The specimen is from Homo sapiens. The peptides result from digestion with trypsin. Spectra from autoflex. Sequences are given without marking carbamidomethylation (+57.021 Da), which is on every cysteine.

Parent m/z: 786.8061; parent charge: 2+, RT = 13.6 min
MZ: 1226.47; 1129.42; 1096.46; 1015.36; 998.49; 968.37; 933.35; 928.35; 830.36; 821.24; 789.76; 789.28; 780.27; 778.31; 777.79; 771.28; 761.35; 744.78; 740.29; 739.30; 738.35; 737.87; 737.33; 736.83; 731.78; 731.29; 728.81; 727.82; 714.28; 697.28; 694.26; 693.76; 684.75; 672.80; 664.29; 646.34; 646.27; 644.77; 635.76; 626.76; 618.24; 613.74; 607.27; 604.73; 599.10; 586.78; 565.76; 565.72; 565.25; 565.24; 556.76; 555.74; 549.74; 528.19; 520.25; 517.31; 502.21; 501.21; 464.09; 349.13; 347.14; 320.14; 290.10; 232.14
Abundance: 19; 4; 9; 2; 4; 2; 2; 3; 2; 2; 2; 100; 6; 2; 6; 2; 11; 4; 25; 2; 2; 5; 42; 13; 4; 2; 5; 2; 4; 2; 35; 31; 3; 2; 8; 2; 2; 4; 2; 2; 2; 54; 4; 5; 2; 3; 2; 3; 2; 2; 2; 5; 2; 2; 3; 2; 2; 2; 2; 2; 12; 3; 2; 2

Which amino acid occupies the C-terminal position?
R = arginine.

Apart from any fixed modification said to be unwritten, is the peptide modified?
Yes, the peptide carries phosphorylation on S8.

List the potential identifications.
#1 SVCPGGSS[Phospho]PGSSSGGGR - 95%

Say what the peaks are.
613.74 is y14++ | 694.26 is y15++ 13C | 693.76 is y15++ | 1226.47 is y14 | 347.14 is b3 | 761.35 is y9 | 777.79 is precursor-H2O++ | 604.73 is y14-H2O++ | 1129.42 is y13 | 607.27 is y7 | 714.28 is b8-H3PO4 | 644.77 is y15-H3PO4++ | 928.35 is y10 | 520.25 is y6 | 684.75 is y15-H2O++ | 528.19 is y12-NH3++ | 830.36 is y10-H3PO4 | 501.21 is b5 | 1015.36 is y11 | 232.14 is y2

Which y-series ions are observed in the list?
y2, y6, y7, y9, y10, y11, y13, y14 and y15.